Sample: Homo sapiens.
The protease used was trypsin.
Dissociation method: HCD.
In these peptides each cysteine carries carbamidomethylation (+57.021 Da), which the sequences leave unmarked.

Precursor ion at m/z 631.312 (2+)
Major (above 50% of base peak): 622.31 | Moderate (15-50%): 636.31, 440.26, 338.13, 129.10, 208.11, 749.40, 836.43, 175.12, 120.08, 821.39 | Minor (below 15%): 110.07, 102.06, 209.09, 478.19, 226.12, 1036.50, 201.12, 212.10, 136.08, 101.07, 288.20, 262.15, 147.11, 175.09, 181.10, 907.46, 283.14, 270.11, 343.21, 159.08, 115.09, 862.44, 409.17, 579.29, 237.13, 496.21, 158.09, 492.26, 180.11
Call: QPEASIGSMVSR (very high, 99%)
Modified residues: none
Calculated mass: 1260.6132 Da
Bond coverage: 9 of 11
Protein match: Structure-specific endonuclease subunit EME1 (EME1, Q96AY2)
Location: 394-405
Neutral mass: 1260.609 Da
Residues whose order the peaks leave open: Q1-P2, M9-V10
Interpreted peaks: 101.07 = a(1), 102.06 = E immonium, 158.09 = y(1)-NH3, 159.08 = int. AS, 175.12 = y(1), 201.12 = int. SI, 208.11 = b(2)-H2O, 209.09 = b(2)-NH3, 226.12 = b(2), 262.15 = y(2), 338.13 = b(3)-NH3, 343.21 = y(3)-H2O, 409.17 = b(4)-NH3, 492.26 = y(4), 496.21 = b(5)-NH3, 579.29 = y(5), 622.31 = precursor-H2O++, 636.31 = y(6), 749.40 = y(7), 836.43 = y(8), 907.46 = y(9), 1036.50 = y(10)